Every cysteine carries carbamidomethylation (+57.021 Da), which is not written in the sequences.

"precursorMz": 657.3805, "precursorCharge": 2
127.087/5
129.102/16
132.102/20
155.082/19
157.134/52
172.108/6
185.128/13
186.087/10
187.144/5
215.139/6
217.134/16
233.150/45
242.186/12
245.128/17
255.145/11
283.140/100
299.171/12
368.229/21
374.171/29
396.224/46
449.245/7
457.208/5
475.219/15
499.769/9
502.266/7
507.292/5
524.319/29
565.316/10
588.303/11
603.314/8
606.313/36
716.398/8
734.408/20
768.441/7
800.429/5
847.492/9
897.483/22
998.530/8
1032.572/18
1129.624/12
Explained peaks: y1 132.102, a2 157.134, b2 185.128, y2-H2O 215.139, y2 233.150, internal PGQ 283.140, internal GQL 299.171, internal PFE 374.171, internal LPGQ 396.224, internal PFET 475.219, internal KPFE 502.266, internal PGQLK 524.319, y10^2 565.316, y5-H2O 588.303, y5 606.313, y6-H2O 716.398, y6 734.408, y7 847.492, y9 1032.572, y10 1129.624
Putative peptide: ALPGQLKPFETL
Reliability: secure
Modifications: none | Formula: C62H100N14O17 | Calculated mass: 1312.7391 Da | Bond coverage: 7 of 11 | Source protein: Glutathione S-transferase P (GSTP1, P09211) | Protein positions: 122-133 | Species: Homo sapiens

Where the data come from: Organism of origin: Homo sapiens. Recorded for this sample: clinical group: histologically normal; time: adult; material: gallbladder; extract: basic reversed-phase peptide fractionation; method: basic reversed-phase fractionation, LTQ Orbitrap Elite; fraction: 19. The fragmentation method was HCD.